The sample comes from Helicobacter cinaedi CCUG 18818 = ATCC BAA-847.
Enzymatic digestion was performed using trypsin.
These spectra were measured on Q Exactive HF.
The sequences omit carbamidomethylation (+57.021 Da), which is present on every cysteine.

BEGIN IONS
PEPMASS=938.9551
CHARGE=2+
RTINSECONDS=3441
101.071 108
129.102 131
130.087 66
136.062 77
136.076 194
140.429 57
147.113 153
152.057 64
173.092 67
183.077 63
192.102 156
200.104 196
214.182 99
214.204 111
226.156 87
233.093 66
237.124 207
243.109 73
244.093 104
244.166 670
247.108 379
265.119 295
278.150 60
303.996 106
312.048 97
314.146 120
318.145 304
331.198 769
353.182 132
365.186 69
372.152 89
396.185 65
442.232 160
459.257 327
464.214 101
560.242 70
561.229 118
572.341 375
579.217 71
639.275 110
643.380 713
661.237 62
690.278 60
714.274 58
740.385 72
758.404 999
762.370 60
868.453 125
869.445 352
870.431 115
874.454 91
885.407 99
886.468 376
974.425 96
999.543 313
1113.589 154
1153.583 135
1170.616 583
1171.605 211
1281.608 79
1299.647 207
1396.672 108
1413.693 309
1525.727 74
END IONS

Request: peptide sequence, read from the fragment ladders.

From precursor m/z 938.9551 and charge 2+, the neutral mass comes to 1875.896 Da.

Series: y; read from: C-terminus; start: water plus a proton (19.018):
y1 147.113: +128.095 = K
y2 244.166: +97.053 = P
y3 331.198: +87.032 = S
y4 459.257: +128.059 = Q
y5 572.341: +113.084 = L/I
y6 643.380: +71.039 = A
y7 758.404: +115.024 = perhaps D
y8 886.468: +128.064 = Q
y9 999.543: +113.075 = L/I
y10 1113.589: +114.046 = N
y11 1170.616: +57.027 = G
y12 1299.647: +129.031 = E
y13 1413.693: +114.046 = N
Going from the last y ion to the whole peptide (MH+): 463.21 = an unassigned stretch

b series, reading in from the N-terminus, initial value a proton (1.007):
b2 265.119: +264.112 = a gap that could be T + Y
b4 464.214: +199.095 = a gap that could be A + Q

Reading, N- to C-terminus: [gap 264.112][gap 199.095]NEGNLQ[gap 115.024]ALQSPK (unresolved stretches are given as masses). I and L are not distinguished.

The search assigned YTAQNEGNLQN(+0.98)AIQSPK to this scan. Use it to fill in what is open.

The gap of 264.112 is YT, calculated 264.111.
The gap of 199.095 is AQ, calculated 199.096.
The gap of 115.024 is N(+0.98), calculated 115.027.
Calculated mass 1875.896 Da; observed 1875.896 Da.

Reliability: 0.99
Peak assignments: 101.071 imm(Q); 129.102 y1-H2O; 130.087 y1-NH3; 136.076 imm(Y); 147.113 y1; 173.092 TA internal; 200.104 AQ internal; 226.156 y2-H2O; 237.124 a2; 243.109 QN internal; 244.093 NE internal; 244.166 y2; 247.108 b2-H2O; 265.119 b2; 314.146 AQN internal; 318.145 b3-H2O; 331.198 y3; 372.152 QNE internal; 442.232 y4-NH3; 459.257 y4; 464.214 b4; 560.242 b5-H2O; 561.229 b5-NH3; 572.341 y5; 643.380 y6; 690.278 b6-NH3; 740.385 y7-H2O; 758.404 y7; 762.370 y14-H2O^2; 868.453 y8-H2O; 869.445 y8-NH3; 886.468 y8; 974.425 b9-NH3; 999.543 y9; 1113.589 y10; 1153.583 y11-NH3; 1170.616 y11; 1299.647 y12; 1396.672 y13-NH3; 1413.693 y13